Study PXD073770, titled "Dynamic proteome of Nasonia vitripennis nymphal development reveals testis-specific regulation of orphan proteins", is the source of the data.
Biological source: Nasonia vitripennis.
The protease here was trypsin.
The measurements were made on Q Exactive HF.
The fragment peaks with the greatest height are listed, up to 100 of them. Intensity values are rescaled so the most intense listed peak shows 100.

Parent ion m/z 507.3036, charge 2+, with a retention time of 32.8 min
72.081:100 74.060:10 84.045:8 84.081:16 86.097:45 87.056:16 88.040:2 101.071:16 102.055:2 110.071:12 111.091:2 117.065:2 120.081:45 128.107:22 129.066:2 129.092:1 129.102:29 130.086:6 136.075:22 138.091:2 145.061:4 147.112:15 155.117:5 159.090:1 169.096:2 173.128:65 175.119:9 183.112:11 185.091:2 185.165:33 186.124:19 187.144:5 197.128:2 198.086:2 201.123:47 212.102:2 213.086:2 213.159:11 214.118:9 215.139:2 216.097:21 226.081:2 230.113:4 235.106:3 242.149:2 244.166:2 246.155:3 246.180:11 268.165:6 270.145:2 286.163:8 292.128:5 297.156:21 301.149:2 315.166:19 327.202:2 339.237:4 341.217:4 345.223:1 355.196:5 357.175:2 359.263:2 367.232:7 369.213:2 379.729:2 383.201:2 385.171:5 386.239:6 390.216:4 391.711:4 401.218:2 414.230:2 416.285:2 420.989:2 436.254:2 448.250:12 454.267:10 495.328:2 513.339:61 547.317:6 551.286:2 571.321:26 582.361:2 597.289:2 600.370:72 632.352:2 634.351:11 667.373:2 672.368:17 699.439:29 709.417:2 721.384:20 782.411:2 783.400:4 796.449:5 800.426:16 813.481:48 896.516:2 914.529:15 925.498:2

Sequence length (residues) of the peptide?
10 residues.

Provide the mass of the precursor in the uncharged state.
Mass (neutral) 1012.593 Da, computed as (m/z − 1.00728) × 2.

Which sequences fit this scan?
VTNVSPGLVK [99%]

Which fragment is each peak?
72.081 immonium V, 600.370 y6, 173.128 a2, 513.339 y5, 813.481 y8, 201.123 b2, 86.097 immonium L/I, 129.102 y1-H2O, 699.439 y7, 297.156 b3-H2O, 216.097 internal-TN, 186.124 internal-NV-CO, 315.166 b3, 84.081 immonium K-NH3, 87.056 immonium N, 914.529 y9, 147.112 y1, 183.112 b2-H2O, 246.180 y2, 74.060 immonium T, 214.118 internal-NV, 367.232 internal-PGLV, 130.086 y1-NH3, 268.165 internal-PGL, 386.239 a4, 796.449 y8-NH3, 355.196 internal-SPGL, 341.217 y7-H2O++, 414.230 b4, 198.086 internal-TN-H2O, 359.263 y3, 301.149 internal-NVS, 185.091 internal-SP, 582.361 y6-H2O, 416.285 y4, 896.516 y9-H2O
Further peaks fit a co-eluting peptide: VLQTPEVAR, charge 2, m/z 506.79; its peaks: 175.119 y1, 213.159 b2, 246.155 y2, 345.223 y3, 571.321 y5, 672.368 y6, 800.426 y7